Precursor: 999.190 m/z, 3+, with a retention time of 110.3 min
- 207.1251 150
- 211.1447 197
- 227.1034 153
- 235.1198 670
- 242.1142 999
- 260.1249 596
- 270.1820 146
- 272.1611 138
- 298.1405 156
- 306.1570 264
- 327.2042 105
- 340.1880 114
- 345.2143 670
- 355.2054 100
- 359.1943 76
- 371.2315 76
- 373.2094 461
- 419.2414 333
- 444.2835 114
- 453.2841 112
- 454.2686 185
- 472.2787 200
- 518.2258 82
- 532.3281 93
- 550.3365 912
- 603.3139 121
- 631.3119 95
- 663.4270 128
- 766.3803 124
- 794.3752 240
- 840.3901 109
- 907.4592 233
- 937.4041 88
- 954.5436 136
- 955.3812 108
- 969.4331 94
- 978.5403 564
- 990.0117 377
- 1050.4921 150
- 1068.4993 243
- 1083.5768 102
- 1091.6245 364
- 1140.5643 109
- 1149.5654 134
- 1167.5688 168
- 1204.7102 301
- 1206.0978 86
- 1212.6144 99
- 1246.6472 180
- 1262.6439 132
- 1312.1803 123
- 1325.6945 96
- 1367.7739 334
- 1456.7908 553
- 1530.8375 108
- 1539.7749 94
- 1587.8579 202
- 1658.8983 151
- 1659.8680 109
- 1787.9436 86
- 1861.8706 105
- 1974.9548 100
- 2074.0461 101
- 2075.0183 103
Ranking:
1) TTGIVLDSGDGVSHTVPIYEGYALPHAIL [90%]
Modified residues: none | Chemical formula: C136H211N33O43 | Cleavages seen: 11 of 28 | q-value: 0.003 | Neutral mass: 2994.548 Da | Peptide ends: one end was not made by the enzyme
Ions assigned: 453.2841 = y4+ | 550.3365 = y5+ | 663.4270 = y6+ | 954.5436 = y9+ | 1083.5768 = y10+ | 1246.6472 = y11+ | 1456.7908 = y13+ | 1206.0978 = y23++ | 1262.6439 = y24++ | 1312.1803 = y25++ | 260.1249 = b3+ | 373.2094 = b4+ | 472.2787 = b5+ | 1539.7749 = b16+ | 242.1142 = b3-H2O+ | 454.2686 = b5-H2O+ | 345.2143 = a4+ | 444.2835 = a5+ | 270.1820 = internal GIV | 272.1611 = internal TGI | 306.1570 = internal PHA | 371.2315 = internal TGIV | 419.2414 = internal ALPH

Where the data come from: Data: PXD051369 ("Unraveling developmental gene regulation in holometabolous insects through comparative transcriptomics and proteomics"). Sample species: Bombyx mori. Sample details: material: whole animal; time: pupa, day 3 post-pupation; stage: pupa. Digested with trypsin. The fragmentation method was HCD, and the measurements were made on Orbitrap Exploris 480.